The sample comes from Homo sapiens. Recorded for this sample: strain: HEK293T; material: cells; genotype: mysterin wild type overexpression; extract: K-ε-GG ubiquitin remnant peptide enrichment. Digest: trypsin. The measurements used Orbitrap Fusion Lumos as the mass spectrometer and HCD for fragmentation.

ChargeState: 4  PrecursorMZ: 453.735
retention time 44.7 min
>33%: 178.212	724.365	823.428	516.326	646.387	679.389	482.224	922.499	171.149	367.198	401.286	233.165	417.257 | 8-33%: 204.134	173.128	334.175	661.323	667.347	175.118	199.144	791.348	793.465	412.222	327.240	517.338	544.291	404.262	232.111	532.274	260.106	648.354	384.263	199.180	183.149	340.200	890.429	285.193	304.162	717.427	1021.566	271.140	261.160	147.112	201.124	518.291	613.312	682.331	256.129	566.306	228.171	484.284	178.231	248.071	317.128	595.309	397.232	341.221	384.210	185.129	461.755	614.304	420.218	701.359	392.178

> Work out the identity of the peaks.
147.112 y1, 204.134 y2, 367.198 y3, 482.224 y4, 724.365 y5, 823.428 y6, 412.222 y6++, 922.499 y7, 461.755 y7++, 1021.566 y8, 228.171 b2, 327.240 b3, 384.263 b4, 544.291 b5, 791.348 b7, 890.429 b8, 613.312 b6-H2O, 614.304 b6-NH3, 317.128 internal-VGC(cam)

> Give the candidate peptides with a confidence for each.
* KVVGC(cam)SC(cam)VVVK(gg)DYGK | 99%

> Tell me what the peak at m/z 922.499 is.
The annotation at m/z 922.499 is y7, which stands for the last 7 residues (VVKDYGK), charge 1+.

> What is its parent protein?
Small ribosomal subunit protein eS12 (RPS12, P25398), residues 102 to 116.

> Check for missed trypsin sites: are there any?
Yes, 1; the enzyme did not cut after K1.

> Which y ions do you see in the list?
y1, y2, y3, y4, y5, y6, y7 and y8.